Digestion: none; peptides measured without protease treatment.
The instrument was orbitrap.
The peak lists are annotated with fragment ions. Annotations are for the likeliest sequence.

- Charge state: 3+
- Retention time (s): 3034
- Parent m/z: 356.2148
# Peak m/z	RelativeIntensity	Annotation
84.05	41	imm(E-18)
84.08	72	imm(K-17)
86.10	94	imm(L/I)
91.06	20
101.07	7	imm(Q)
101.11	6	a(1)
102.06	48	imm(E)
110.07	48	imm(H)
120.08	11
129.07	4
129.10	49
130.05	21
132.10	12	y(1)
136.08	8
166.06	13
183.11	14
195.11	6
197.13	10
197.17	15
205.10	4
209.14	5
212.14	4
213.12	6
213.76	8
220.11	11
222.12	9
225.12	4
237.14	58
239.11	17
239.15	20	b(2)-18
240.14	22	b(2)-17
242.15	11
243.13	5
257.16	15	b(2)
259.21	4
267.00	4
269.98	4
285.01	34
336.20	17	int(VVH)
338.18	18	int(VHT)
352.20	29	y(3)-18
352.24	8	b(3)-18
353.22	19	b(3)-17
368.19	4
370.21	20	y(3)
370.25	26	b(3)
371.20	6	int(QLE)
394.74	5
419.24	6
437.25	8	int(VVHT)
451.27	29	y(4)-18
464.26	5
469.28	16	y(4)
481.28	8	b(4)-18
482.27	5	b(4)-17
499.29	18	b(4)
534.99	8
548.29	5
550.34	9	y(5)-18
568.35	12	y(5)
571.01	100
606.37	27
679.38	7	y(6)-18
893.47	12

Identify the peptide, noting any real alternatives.
KQLEVVHTL (confident)

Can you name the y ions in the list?
y1, y3, y4 and y5.